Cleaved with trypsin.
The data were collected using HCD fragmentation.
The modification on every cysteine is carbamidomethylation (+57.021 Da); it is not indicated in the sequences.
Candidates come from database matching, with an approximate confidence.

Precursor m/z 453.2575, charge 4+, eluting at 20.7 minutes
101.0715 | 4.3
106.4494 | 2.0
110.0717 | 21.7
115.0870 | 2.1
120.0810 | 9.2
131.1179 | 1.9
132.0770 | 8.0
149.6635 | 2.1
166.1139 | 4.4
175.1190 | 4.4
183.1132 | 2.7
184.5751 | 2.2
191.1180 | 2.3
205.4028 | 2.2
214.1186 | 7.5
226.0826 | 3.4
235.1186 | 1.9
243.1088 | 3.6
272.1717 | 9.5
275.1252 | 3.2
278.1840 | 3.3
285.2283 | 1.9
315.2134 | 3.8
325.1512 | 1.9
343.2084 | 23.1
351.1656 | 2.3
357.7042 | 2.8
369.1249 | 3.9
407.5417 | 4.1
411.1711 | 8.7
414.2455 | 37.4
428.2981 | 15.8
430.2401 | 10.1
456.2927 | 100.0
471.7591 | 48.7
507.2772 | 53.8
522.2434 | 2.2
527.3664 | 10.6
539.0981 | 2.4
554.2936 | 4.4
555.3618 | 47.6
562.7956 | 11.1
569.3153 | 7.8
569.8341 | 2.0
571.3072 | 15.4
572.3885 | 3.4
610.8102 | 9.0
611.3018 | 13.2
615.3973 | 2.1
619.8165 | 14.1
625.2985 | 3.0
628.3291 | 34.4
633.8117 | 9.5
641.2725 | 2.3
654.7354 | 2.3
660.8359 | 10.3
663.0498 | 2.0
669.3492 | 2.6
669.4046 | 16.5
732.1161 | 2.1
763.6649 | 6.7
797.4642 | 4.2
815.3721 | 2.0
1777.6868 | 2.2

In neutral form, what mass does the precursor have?
Multiplying (m/z − 1.00728) by 4 gives a neutral mass of 1809.001 Da.

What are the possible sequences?
RSVLVNQADLQSARPR (99%)

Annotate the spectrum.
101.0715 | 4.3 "Imm-Q"
106.4494 | 2.0 "?"
110.0717 | 21.7 "?"
115.0870 | 2.1 "?"
120.0810 | 9.2 "?"
131.1179 | 1.9 "?"
132.0770 | 8.0 "?"
149.6635 | 2.1 "?"
166.1139 | 4.4 "?"
175.1190 | 4.4 "y1"
183.1132 | 2.7 "?"
184.5751 | 2.2 "?"
191.1180 | 2.3 "?"
205.4028 | 2.2 "?"
214.1186 | 7.5 "int VN"
226.0826 | 3.4 "?"
235.1186 | 1.9 "?"
243.1088 | 3.6 "int NQ"
272.1717 | 9.5 "y2"
275.1252 | 3.2 "?"
278.1840 | 3.3 "b5²⁺"
285.2283 | 1.9 "?"
315.2134 | 3.8 "a3"
325.1512 | 1.9 "?"
343.2084 | 23.1 "b3"
351.1656 | 2.3 "?"
357.7042 | 2.8 "y6²⁺"
369.1249 | 3.9 "?"
407.5417 | 4.1 "?"
411.1711 | 8.7 "?"
414.2455 | 37.4 "y7²⁺"
428.2981 | 15.8 "a4"
430.2401 | 10.1 "?"
456.2927 | 100.0 "b4"
471.7591 | 48.7 "y8²⁺"
507.2772 | 53.8 "y9²⁺"
522.2434 | 2.2 "?"
527.3664 | 10.6 "a5"
539.0981 | 2.4 "?"
554.2936 | 4.4 "?"
555.3618 | 47.6 "b5"
562.7956 | 11.1 "y10-NH3²⁺"
569.3153 | 7.8 "y5-NH3"
569.8341 | 2.0 "?"
571.3072 | 15.4 "y10²⁺"
572.3885 | 3.4 "?"
610.8102 | 9.0 "?"
611.3018 | 13.2 "?"
615.3973 | 2.1 "?"
619.8165 | 14.1 "y11-NH3²⁺"
625.2985 | 3.0 "?"
628.3291 | 34.4 "y11²⁺"
633.8117 | 9.5 "?"
641.2725 | 2.3 "?"
654.7354 | 2.3 "?"
660.8359 | 10.3 "?"
663.0498 | 2.0 "?"
669.3492 | 2.6 "y12-NH3²⁺"
669.4046 | 16.5 "b6"
732.1161 | 2.1 "?"
763.6649 | 6.7 "?"
797.4642 | 4.2 "b7"
815.3721 | 2.0 "?"
1777.6868 | 2.2 "?"

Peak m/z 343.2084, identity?
The peak at m/z 343.2084 is assigned to b3, which represents the first 3 residues (RSV), charge 1+.